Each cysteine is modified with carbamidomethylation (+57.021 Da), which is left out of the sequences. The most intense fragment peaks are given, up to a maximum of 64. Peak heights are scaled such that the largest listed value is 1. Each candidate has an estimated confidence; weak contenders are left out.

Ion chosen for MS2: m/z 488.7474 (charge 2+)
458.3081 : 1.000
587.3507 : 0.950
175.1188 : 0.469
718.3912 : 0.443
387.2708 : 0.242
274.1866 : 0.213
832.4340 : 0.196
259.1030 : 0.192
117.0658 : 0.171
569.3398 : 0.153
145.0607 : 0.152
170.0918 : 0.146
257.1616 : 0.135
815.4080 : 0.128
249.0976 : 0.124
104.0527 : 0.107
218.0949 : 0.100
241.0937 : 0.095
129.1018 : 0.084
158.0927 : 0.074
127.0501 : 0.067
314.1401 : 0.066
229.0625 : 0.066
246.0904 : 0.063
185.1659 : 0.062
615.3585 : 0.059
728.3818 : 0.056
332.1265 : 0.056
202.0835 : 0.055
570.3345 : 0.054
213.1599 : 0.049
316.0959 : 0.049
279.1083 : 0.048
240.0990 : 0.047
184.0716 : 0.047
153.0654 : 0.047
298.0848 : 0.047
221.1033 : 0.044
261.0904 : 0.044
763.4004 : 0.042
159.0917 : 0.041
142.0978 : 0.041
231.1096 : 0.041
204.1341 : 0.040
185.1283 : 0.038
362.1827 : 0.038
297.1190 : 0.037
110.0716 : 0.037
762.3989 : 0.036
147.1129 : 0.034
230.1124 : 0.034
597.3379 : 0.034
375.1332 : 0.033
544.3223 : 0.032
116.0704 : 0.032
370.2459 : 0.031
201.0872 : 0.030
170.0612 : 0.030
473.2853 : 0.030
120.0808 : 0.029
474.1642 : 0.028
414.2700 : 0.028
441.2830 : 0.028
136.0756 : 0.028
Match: GSNMEAIVR (almost certain, 99%)
Formula: C39H69N13O14S
Mass error: -0.5 ppm
Matched intensity: 78%
Protein: Phosphoribosylglycinamide formyltransferase (purN, Q1LJC5)
Residues: 12-20
Taxon: Cupriavidus metallidurans
Fragment annotation:
104.0527  immonium M
117.0658  a2
127.0501  b2-H2O
145.0607  b2
158.0927  y1-NH3
175.1188  y1
184.0716  internal-SN-H2O
185.1283  internal-AI
185.1659  internal-IV-CO
201.0872  internal-EA
202.0835  internal-SN
213.1599  internal-IV
218.0949  internal-NM-CO
231.1096  a3
241.0937  b3-H2O
246.0904  internal-NM
257.1616  y2-NH3
259.1030  b3
261.0904  internal-ME
274.1866  y2
332.1265  internal-MEA
370.2459  y3-NH3
375.1332  internal-NME
387.2708  y3
441.2830  y4-NH3
458.3081  y4
569.3398  y5-H2O
587.3507  y5
718.3912  y6
815.4080  y7-NH3
832.4340  y7

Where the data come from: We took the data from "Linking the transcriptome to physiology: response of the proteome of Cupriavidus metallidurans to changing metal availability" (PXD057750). The analysed material came from Cupriavidus metallidurans CH34. Experimental condition: medium: Tris-buffered mineral salt medium with sodium gluconate. Proteins were cut into peptides with trypsin. Instrument: Orbitrap Exploris 480, HCD.